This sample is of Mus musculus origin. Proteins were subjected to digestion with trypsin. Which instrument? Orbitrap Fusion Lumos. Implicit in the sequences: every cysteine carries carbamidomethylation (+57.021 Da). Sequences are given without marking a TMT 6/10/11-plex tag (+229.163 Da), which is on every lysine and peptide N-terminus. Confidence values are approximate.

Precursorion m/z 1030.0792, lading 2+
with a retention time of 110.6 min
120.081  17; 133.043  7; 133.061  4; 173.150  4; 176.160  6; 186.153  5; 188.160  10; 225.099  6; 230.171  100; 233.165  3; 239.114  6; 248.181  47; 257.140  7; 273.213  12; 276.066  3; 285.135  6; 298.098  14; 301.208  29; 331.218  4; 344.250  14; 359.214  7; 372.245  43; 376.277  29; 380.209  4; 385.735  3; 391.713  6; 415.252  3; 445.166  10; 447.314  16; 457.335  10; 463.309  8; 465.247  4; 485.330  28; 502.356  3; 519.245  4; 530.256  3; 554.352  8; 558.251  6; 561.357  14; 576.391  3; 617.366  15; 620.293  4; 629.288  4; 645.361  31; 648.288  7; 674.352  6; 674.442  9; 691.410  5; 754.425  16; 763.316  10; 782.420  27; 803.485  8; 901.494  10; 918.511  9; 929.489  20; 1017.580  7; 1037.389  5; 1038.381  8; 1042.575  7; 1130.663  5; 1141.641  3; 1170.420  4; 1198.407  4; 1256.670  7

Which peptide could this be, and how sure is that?
AALCHFIVDELNAK
Confidence: secure, 99%

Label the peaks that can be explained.
230.171 = intact tag; 372.245 = b2; 645.361 = b4; 376.277 = y1; 301.208 = b1; 485.330 = b3; 782.420 = b5; 929.489 = b6; 120.081 = imm(F); 754.425 = a5; 447.314 = y2; 617.366 = a4; 561.357 = y3; 344.250 = a2; 298.098 = internal CH; 273.213 = a1; 901.494 = a6; 457.335 = a3; 445.166 = internal CHF; 918.511 = y6; 674.442 = y4; 803.485 = y5; 1017.580 = y7; 133.043 = imm(C(cam)); 1256.670 = b9; 1042.575 = b7; 257.140 = internal HF-CO; 285.135 = internal HF; 558.251 = internal LCHF; 1130.663 = y8; 1141.641 = b8

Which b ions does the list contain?
b1, b2, b3, b4, b5, b6, b7, b8 and b9.